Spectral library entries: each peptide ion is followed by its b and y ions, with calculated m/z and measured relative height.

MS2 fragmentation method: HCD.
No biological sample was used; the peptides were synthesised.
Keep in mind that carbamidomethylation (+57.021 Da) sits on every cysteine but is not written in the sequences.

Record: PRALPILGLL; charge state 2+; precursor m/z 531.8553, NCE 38
BEGIN PEAKS
132.10|0.09 = y(1)
245.19|0.12 = y(2)
254.16|0.03 = b(2)
268.17|0.20 = b(5)(2+)
302.21|0.02 = y(3)
324.71|0.04 = b(6)(2+)
325.20|0.02 = b(3)
381.26|0.03 = b(7)(2+)
409.77|0.02 = b(8)(2+)
415.29|0.01 = y(4)
438.28|0.13 = b(4)
535.34|0.03 = b(5)
648.42|0.45 = b(6)
761.50|0.15 = b(7)
818.52|1.00 = b(8)
931.61|0.05 = b(9)
END PEAKS

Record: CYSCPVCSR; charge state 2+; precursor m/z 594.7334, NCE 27
BEGIN PEAKS
324.10|0.30 = b(2)
411.13|0.26 = b(3)
422.18|0.19 = y(3)
514.72|0.08 = y(8)(2+)
618.30|0.84 = y(5)
778.33|0.31 = y(6)
865.37|1.00 = y(7)
1028.43|0.08 = y(8)
END PEAKS

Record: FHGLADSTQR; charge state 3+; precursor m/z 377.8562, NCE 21
BEGIN PEAKS
152.09|0.01 = y(2)(2+)
175.12|0.20 = y(1)
202.62|0.12 = y(3)(2+)
228.12|0.27 = b(4)(2+)
246.13|0.14 = y(4)(2+)
263.64|0.03 = b(5)(2+)
285.13|0.39 = b(2)
303.18|1.00 = y(2)
303.65|0.02 = y(5)(2+)
321.16|0.23 = b(6)(2+)
342.16|0.21 = b(3)
364.67|0.08 = b(7)(2+)
404.23|0.71 = y(3)
455.24|0.80 = b(4)
491.26|0.65 = y(4)
526.28|0.64 = b(5)
606.28|0.27 = y(5)
641.30|0.53 = b(6)
728.34|0.08 = b(7)
END PEAKS

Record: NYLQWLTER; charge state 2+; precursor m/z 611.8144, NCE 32
BEGIN PEAKS
175.12|0.19 = y(1)
278.11|0.58 = b(2)
304.16|0.07 = y(2)
391.20|0.47 = b(3)
405.21|0.33 = y(3)
416.72|0.02 = y(6)(2+)
473.26|0.01 = y(7)(2+)
518.29|0.37 = y(4)
704.37|0.87 = y(5)
818.42|0.01 = b(6)
832.43|1.00 = y(6)
945.52|1.00 = y(7)
1108.58|0.03 = y(8)
END PEAKS

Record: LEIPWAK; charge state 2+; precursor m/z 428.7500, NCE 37
BEGIN PEAKS
147.11|0.37 = y(1)
218.15|0.39 = y(2)
243.13|0.60 = b(2)
251.14|0.04 = y(4)(2+)
404.23|0.32 = y(3)
501.28|1.00 = y(4)
614.37|0.17 = y(5)
743.41|0.05 = y(6)
END PEAKS

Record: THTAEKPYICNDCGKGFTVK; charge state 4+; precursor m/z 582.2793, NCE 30
BEGIN PEAKS
147.11|0.29 = y(1)
239.11|1.00 = b(2)
246.18|0.07 = y(2)
340.16|0.13 = b(3)
340.21|0.02 = y(6)(2+)
347.23|0.05 = y(3)
368.72|0.03 = y(7)(2+)
383.20|0.04 = b(7)(2+)
401.19|0.03 = b(10)(3+)
411.20|0.04 = b(4)
448.74|0.28 = y(8)(2+)
464.73|0.05 = b(8)(2+)
506.25|0.03 = y(9)(2+)
521.27|0.04 = b(9)(2+)
540.24|0.13 = b(5)
551.32|0.18 = y(5)
553.59|0.34 = y(14)(3+)
563.27|0.05 = y(10)(2+)
596.29|0.06 = y(15)(3+)
601.29|0.02 = b(10)(2+)
611.61|0.02 = b(16)(3+)
639.31|0.02 = y(16)(3+)
643.29|0.24 = y(11)(2+)
658.31|0.03 = b(11)(2+)
660.63|0.02 = b(17)(3+)
662.99|0.13 = y(17)(3+)
668.34|0.07 = b(6)
679.41|0.02 = y(6)
694.31|0.05 = b(18)(3+)
696.67|0.74 = y(18)(3+)
699.83|0.23 = y(12)(2+)
715.82|0.08 = b(12)(2+)
727.33|0.02 = b(19)(3+)
742.35|0.02 = y(19)(3+)
781.36|0.11 = y(13)(2+)
824.35|0.03 = b(14)(2+)
829.89|0.44 = y(14)(2+)
893.93|0.04 = y(15)(2+)
896.47|0.04 = y(8)
958.46|0.04 = y(16)(2+)
1011.49|0.03 = y(9)
1125.54|0.03 = y(10)
1285.57|0.03 = y(11)
END PEAKS

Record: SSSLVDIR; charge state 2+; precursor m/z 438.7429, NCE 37
BEGIN PEAKS
175.07|0.08 = b(2)
175.12|0.15 = y(1)
251.65|0.01 = y(4)(2+)
262.10|0.02 = b(3)
288.20|1.00 = y(2)
308.19|0.01 = y(5)(2+)
375.19|0.01 = b(4)
403.23|0.12 = y(3)
502.30|0.16 = y(4)
615.38|0.08 = y(5)
702.41|0.14 = y(6)
789.45|0.01 = y(7)
END PEAKS

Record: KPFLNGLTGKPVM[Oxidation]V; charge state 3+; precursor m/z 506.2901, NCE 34
BEGIN PEAKS
118.09|0.39 = y(1)
226.15|0.13 = b(2)
265.12|0.27 = y(2)
300.68|0.07 = b(5)(2+)
329.19|0.07 = b(6)(2+)
364.19|0.03 = y(3)
373.22|0.07 = b(3)
374.21|0.03 = y(7)(2+)
436.26|0.07 = b(8)(2+)
461.24|0.59 = y(4)
464.77|0.01 = b(9)(2+)
486.31|0.16 = b(4)
577.34|0.04 = b(11)(2+)
589.34|0.08 = y(5)
600.35|0.09 = b(5)
626.87|0.10 = b(12)(2+)
646.36|0.30 = y(12)(2+)
646.36|0.30 = y(6)
657.37|1.00 = b(6)
700.39|0.05 = b(13)(2+)
747.41|0.55 = y(7)
770.46|0.26 = b(7)
871.50|0.03 = b(8)
928.53|0.04 = b(9)
1056.62|0.03 = b(10)
END PEAKS

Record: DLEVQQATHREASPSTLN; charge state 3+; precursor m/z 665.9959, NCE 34
BEGIN PEAKS
133.06|1.00 = y(1)
229.12|0.31 = b(2)
246.14|0.10 = y(2)
347.19|0.01 = y(3)
358.16|0.29 = b(3)
457.23|0.08 = b(4)
531.28|0.01 = y(5)
556.28|0.01 = y(10)(2+)
585.29|0.02 = b(5)
589.80|0.02 = b(10)(2+)
654.32|0.05 = b(11)(2+)
689.35|0.01 = y(7)
689.84|0.10 = b(12)(2+)
706.35|0.01 = y(13)(2+)
713.35|0.02 = b(6)
733.36|0.23 = b(13)(2+)
770.38|0.01 = y(14)(2+)
781.88|0.02 = b(14)(2+)
784.38|0.02 = b(7)
818.39|0.01 = y(8)
819.91|0.01 = y(15)(2+)
825.40|0.10 = b(15)(2+)
875.92|0.09 = b(16)(2+)
884.43|0.01 = y(16)(2+)
885.43|0.01 = b(8)
932.46|0.02 = b(17)(2+)
1022.49|0.01 = b(9)
1465.70|0.01 = b(13)
END PEAKS

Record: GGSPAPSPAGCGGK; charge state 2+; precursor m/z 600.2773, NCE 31
BEGIN PEAKS
115.05|0.01 = b(2)
147.11|0.03 = y(1)
202.08|0.05 = b(3)
204.13|0.01 = y(2)
261.16|0.04 = y(3)
299.14|0.04 = b(4)
323.65|0.06 = y(7)(2+)
370.17|0.23 = b(5)
415.69|0.48 = y(9)(2+)
421.19|0.02 = y(4)
451.21|0.06 = y(10)(2+)
478.21|0.04 = y(5)
499.74|0.43 = y(11)(2+)
543.26|0.12 = y(12)(2+)
549.24|0.02 = y(6)
554.26|0.02 = b(7)
646.30|0.28 = y(7)
733.33|0.08 = y(8)
830.38|1.00 = y(9)
901.42|0.14 = y(10)
998.47|0.09 = y(11)
END PEAKS

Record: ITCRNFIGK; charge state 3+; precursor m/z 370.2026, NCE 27
BEGIN PEAKS
147.11|0.16 = y(1)
204.13|0.34 = y(2)
215.14|0.04 = b(2)
317.22|0.09 = y(3)
367.72|0.01 = y(6)(2+)
447.73|0.26 = y(7)(2+)
498.26|1.00 = y(8)(2+)
645.31|0.01 = b(5)
734.43|0.02 = y(6)
792.38|0.19 = b(6)
END PEAKS

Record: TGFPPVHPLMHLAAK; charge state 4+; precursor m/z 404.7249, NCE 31
BEGIN PEAKS
147.11|0.59 = y(1)
159.08|0.54 = b(2)
218.15|0.30 = y(2)
289.19|0.31 = y(3)
294.17|0.29 = y(8)(3+)
402.27|0.34 = y(4)
405.23|0.49 = y(11)(3+)
437.58|0.58 = y(12)(3+)
440.76|0.46 = y(8)(2+)
509.29|0.41 = y(9)(2+)
539.33|0.30 = y(5)
607.35|0.64 = y(11)(2+)
655.87|0.60 = y(12)(2+)
670.37|0.39 = y(6)
783.45|0.12 = y(7)
880.51|1.00 = y(8)
END PEAKS

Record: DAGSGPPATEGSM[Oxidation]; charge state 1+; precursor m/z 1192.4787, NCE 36
BEGIN PEAKS
166.05|0.07 = y(1)
187.07|0.02 = b(2)
244.09|0.02 = b(3)
253.09|0.07 = y(2)
310.11|0.12 = y(3)
331.12|0.01 = b(4)
388.15|0.08 = b(5)
439.15|0.06 = y(4)
485.20|0.11 = b(6)
540.20|0.21 = y(5)
582.25|0.08 = b(7)
653.29|0.23 = b(8)
708.29|0.24 = y(7)
754.34|0.14 = b(9)
805.34|1.00 = y(8)
862.36|0.24 = y(9)
883.38|0.06 = b(10)
940.40|0.02 = b(11)
949.39|0.02 = y(10)
1006.41|0.04 = y(11)
1027.43|0.02 = b(12)
END PEAKS